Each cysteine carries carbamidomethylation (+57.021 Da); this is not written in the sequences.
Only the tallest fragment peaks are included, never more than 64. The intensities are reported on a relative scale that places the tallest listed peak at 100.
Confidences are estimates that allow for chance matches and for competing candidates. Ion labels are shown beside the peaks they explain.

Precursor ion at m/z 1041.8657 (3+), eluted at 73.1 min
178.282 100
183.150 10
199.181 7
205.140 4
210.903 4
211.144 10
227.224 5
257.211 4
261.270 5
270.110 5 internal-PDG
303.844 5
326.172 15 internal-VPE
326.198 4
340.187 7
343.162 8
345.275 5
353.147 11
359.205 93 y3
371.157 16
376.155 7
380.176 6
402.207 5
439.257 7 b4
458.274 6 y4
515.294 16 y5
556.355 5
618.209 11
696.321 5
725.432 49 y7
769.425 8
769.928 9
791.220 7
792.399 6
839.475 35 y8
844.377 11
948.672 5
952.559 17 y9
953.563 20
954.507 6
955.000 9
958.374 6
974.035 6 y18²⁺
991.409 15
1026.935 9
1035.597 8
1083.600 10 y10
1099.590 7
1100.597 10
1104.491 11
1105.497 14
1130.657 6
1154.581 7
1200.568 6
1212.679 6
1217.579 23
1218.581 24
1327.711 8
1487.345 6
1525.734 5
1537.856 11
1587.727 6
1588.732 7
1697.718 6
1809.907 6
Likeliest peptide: IVPEEDMSYLPDGRPIDIMLNPLGVPSR (prob. 0.90)
Mods: none; Formula: C138H223N35O43S2; Calculated monoisotopic mass: 3122.5780 Da; Share of listed intensity explained: 33%; Cleavages seen: 9 of 27; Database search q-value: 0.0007; Precursor neutral mass: 3122.575 Da; Stretches of unproven order: I1-E4, E5-L10, P11-I18, P22-L23, P26-R28

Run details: Sample conditions: organism: Bacillus subtilis; material: purified RNA polymerase complex; genotype: RNAP from helD and rpoE (delta) deletion strain; treatment: HelD added; extract: SEC-enriched crosslinked peptides; fraction: SEC fraction 6. Protein digestion was performed with trypsin. Instrument = Orbitrap Fusion Lumos.